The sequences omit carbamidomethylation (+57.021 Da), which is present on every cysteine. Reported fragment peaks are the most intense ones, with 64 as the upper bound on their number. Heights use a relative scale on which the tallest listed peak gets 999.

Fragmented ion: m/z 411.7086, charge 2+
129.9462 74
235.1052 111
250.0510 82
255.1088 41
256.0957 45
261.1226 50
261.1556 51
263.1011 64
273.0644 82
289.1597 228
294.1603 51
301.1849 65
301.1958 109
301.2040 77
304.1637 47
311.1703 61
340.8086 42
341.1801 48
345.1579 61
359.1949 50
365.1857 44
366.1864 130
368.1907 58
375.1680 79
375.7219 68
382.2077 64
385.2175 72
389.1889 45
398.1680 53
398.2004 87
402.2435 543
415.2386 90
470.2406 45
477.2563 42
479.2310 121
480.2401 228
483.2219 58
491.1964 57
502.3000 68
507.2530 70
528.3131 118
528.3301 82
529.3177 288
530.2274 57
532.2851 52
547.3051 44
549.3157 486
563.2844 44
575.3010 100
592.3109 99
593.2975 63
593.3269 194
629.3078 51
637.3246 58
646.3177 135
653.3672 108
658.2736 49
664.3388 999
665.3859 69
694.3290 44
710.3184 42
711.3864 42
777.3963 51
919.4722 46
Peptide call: GTDFLNR, strong, 95%
Modifications: none
Error: -0.6 ppm
Share of listed intensity explained: 36%
From protein: Uncharacterized peptidase C18A7.01 (SPBC18A7.01, Q9UUD8)
Position in protein: 11-17
Neutral mass: 821.403 Da
Stretches of unproven order: G1-T2, N6-R7
Fragment ions:
129.9462 74 unknown
235.1052 111 unknown
250.0510 82 unknown
255.1088 41 unknown
256.0957 45 b3-H2O
261.1226 50 unknown
261.1556 51 unknown
263.1011 64 unknown
273.0644 82 unknown
289.1597 228 y2
294.1603 51 unknown
301.1849 65 unknown
301.1958 109 unknown
301.2040 77 unknown
304.1637 47 unknown
311.1703 61 unknown
340.8086 42 unknown
341.1801 48 unknown
345.1579 61 unknown
359.1949 50 unknown
365.1857 44 unknown
366.1864 130 unknown
368.1907 58 unknown
375.1680 79 unknown
375.7219 68 unknown
382.2077 64 unknown
385.2175 72 y3-NH3
389.1889 45 unknown
398.1680 53 unknown
398.2004 87 unknown
402.2435 543 y3
415.2386 90 unknown
470.2406 45 unknown
477.2563 42 unknown
479.2310 121 unknown
480.2401 228 unknown
483.2219 58 unknown
491.1964 57 unknown
502.3000 68 unknown
507.2530 70 unknown
528.3131 118 unknown
528.3301 82 unknown
529.3177 288 unknown
530.2274 57 unknown
532.2851 52 y4-NH3
547.3051 44 unknown
549.3157 486 y4
563.2844 44 unknown
575.3010 100 unknown
592.3109 99 unknown
593.2975 63 unknown
593.3269 194 unknown
629.3078 51 unknown
637.3246 58 unknown
646.3177 135 unknown
653.3672 108 unknown
658.2736 49 unknown
664.3388 999 y5
665.3859 69 unknown
694.3290 44 unknown
710.3184 42 unknown
711.3864 42 unknown
777.3963 51 unknown
919.4722 46 unknown

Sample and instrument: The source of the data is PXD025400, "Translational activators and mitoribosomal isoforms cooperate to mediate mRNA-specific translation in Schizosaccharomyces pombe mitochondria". The material is from Schizosaccharomyces pombe 927. The sample: material: mitochondria; extract: anti-cMyc immunoprecipitate. The protease here was trypsin. Instrument | timsTOF Pro.